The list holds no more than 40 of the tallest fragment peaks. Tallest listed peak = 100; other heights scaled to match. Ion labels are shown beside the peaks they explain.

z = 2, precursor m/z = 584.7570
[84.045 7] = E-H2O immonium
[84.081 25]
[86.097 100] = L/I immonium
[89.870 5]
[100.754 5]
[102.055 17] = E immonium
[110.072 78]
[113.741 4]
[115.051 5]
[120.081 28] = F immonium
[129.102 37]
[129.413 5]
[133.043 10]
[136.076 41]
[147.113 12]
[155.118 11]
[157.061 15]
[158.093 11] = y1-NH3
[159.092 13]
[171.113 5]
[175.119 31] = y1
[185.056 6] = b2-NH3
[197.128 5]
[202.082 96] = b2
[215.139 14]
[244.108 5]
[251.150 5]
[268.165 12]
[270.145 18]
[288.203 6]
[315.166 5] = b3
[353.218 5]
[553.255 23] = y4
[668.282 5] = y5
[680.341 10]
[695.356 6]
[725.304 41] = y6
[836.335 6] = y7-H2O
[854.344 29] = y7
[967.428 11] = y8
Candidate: SNLEGDFQCR
Match probability: 0.99
PTMs: none; Molecular formula: C47H73N15O18S; Intensity explained: 54%

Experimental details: Peptides were produced with trypsin as the protease. The instrument was Q Exactive.